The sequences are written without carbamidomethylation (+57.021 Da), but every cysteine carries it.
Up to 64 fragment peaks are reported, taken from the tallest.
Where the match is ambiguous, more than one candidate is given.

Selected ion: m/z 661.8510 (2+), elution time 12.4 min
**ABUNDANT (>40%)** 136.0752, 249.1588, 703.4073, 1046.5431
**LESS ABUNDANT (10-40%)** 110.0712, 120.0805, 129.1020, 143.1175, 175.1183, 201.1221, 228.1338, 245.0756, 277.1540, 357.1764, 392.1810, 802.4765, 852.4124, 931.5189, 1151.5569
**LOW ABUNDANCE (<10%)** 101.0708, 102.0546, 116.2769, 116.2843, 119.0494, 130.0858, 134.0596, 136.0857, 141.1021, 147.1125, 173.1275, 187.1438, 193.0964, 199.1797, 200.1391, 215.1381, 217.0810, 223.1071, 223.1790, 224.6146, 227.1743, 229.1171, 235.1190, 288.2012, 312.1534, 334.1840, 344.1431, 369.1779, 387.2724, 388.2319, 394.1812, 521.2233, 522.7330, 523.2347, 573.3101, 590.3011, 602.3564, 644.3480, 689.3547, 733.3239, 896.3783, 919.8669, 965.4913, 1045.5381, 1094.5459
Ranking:
- YIDEVTSQVIR, 99%
PTMs: none | Elemental formula: C58H95N15O20 | Calculated mass: 1321.6878 Da | Explained intensity: 70% | Backbone bonds with an ion: 8 of 10
Fragment ions: 175.1183 = y1 | 288.2012 = y2 | 387.2724 = y3 | 602.3564 = y5 | 703.4073 = y6 | 802.4765 = y7 | 931.5189 = y8 | 1046.5431 = y9 | 277.1540 = b2 | 392.1810 = b3 | 521.2233 = b4 | 249.1588 = a2 | 173.1275 = VT-CO internal | 200.1391 = QV-CO internal | 201.1221 = VT internal | 217.0810 = DE-CO internal | 228.1338 = QV internal | 229.1171 = ID internal | 245.0756 = DE internal | 344.1431 = DEV internal | 101.0708 = imm(Q) | 102.0546 = imm(E) | 136.0752 = imm(Y)

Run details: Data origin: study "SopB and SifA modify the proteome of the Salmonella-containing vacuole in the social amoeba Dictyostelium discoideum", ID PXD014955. The study's record names Dictyostelium discoideum and Salmonella enterica subsp. enterica serovar Typhimurium str. 14028S. Sample conditions: fraction: gel slice 3. The peptides come from proteins digested with trypsin. The mass spectrometer used was Q Exactive, with HCD as the fragmentation method.